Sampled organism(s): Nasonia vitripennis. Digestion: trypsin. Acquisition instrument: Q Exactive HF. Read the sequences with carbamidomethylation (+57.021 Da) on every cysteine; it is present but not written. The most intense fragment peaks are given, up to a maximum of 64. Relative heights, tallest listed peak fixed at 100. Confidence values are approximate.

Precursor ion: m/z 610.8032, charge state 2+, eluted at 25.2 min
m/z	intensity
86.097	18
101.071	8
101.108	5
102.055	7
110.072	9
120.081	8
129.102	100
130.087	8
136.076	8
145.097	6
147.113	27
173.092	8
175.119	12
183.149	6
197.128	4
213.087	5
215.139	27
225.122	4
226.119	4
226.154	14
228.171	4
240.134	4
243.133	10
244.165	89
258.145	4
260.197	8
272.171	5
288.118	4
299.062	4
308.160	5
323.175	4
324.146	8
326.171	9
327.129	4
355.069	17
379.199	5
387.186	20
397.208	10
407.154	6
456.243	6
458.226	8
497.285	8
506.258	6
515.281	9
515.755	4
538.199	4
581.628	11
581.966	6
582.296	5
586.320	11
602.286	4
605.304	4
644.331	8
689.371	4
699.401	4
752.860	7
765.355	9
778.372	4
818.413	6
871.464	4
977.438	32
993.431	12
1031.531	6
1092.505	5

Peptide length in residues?
The peptide is 10 residues long.

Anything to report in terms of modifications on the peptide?
The answer is no.

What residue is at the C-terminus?
Lysine, written K.

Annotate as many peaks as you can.
y_1 +K = 147.113 | y_2 +P = 244.165 | y_4 +PD = 456.243 | y_8 = 993.431 | y_9 +V = 1092.505 | b_2 +KV = 228.171 | b_4 +YD = 506.258 | b_6 +QM = 765.355 | b_8 +PD = 977.438 | y_1-H2O = 129.102 | y_1-NH3 = 130.087 | y_2-H2O = 226.154 | a_1 = 101.108 | precursor-NH3^2 = 602.286 | int. YDQ = 407.154 | int. YDQM = 538.199 | immonium Q = 101.071 | immonium Y = 136.076

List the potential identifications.
KVYDQMPDPK (prob. 99%)

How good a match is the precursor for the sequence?
The theoretical m/z is 610.8026, which gives an error of +0.9 ppm.

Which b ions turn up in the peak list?
b2, b4, b6 and b8.

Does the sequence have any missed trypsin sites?
Count: 1. Location: after K1.

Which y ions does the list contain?
y1, y2, y4, y8 and y9.